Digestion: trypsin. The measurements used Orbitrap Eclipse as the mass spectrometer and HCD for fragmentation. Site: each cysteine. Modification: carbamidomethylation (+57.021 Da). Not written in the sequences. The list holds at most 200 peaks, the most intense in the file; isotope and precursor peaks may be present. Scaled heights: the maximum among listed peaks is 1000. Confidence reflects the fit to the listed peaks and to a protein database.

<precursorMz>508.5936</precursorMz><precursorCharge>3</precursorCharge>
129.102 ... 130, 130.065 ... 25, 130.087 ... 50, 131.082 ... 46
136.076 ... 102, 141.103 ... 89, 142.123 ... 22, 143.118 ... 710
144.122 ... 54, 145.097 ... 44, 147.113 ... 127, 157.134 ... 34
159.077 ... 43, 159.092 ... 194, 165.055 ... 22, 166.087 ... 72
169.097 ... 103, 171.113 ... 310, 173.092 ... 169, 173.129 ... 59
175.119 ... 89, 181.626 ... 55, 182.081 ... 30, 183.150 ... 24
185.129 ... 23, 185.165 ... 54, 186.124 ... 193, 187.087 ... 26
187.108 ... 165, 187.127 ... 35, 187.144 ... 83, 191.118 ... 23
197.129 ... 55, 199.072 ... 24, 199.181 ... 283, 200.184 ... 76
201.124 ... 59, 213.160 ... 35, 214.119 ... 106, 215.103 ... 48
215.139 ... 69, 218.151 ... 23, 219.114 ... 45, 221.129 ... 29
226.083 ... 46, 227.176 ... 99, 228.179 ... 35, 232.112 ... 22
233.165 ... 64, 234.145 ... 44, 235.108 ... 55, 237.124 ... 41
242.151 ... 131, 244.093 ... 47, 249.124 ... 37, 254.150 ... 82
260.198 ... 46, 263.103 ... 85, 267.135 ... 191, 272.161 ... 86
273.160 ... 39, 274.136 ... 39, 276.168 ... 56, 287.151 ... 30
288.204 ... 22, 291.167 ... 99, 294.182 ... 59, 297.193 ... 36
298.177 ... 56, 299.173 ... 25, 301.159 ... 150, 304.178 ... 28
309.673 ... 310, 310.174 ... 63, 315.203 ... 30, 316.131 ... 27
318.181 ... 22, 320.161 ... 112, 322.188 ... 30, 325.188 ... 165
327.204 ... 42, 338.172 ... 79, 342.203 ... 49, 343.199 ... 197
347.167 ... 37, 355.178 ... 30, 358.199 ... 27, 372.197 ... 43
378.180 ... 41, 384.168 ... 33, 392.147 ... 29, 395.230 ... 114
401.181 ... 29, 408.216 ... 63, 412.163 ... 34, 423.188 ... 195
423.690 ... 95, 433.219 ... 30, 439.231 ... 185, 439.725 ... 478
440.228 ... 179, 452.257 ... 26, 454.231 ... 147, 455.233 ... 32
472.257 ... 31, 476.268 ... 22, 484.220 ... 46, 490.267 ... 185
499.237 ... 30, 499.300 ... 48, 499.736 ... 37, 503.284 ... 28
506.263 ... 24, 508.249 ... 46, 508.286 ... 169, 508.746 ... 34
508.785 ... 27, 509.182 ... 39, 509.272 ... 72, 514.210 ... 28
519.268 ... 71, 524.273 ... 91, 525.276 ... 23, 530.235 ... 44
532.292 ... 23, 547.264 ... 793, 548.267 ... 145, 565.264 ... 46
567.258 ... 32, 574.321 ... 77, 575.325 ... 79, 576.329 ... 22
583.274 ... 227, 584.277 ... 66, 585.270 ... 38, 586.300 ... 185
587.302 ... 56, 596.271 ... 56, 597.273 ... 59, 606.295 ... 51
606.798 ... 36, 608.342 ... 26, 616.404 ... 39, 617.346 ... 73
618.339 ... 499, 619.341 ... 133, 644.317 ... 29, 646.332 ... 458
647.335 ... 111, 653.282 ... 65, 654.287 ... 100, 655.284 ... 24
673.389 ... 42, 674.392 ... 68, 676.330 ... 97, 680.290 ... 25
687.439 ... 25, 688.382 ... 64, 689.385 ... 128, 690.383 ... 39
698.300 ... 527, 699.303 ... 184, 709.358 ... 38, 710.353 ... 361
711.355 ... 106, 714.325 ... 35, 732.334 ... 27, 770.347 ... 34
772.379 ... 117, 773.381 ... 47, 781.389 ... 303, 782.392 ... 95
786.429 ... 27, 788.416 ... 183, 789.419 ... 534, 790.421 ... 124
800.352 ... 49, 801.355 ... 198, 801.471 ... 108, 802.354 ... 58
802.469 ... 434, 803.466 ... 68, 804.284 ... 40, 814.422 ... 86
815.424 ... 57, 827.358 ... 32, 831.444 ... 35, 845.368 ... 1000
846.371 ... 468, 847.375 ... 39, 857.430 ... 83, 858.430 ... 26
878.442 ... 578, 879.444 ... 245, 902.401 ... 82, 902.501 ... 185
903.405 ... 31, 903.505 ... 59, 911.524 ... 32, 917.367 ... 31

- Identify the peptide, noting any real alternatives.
  * FRENVPAWETFK (secure)

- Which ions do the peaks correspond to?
  547.264 is b4, 878.442 is y7, 618.339 is a5, 439.725 is y7^2, 646.332 is b5, 710.353 is y5, 781.389 is y6, 879.444 is y7 isotope, 159.092 is imm. W, 440.228 is y7^2 isotope, 548.267 is b4 isotope, 619.341 is a5 isotope, 129.102 is y1-18, 147.113 is y1, 395.230 is y3, 647.335 is b5 isotope, 711.355 is y5 isotope, 782.392 is y6 isotope, 524.273 is y4, 814.422 is b7, 519.268 is a4, 294.182 is y2, 815.424 is b7 isotope, 130.087 is y1-17, 484.220 is int. PAWE, 530.235 is b4-17, 372.197 is b6^2, 274.136 is b4^2, 585.270 is int. PAWET, 347.167 is y5-17^2, 287.151 is b2-17, 355.178 is int. PAW, 433.219 is b3, 304.178 is b2, 786.429 is a7, 732.334 is int. PAWETF, 506.263 is y4-18, 525.276 is y4 isotope
Further peaks fit a co-eluting peptide: NVIAPLMTR, 2+, precursor 507.79. Ions: 175.119 is y1, 214.119 is b2, 276.168 is y2, 327.204 is b3, 617.346 is y5, 688.382 is y6, 801.471 is y7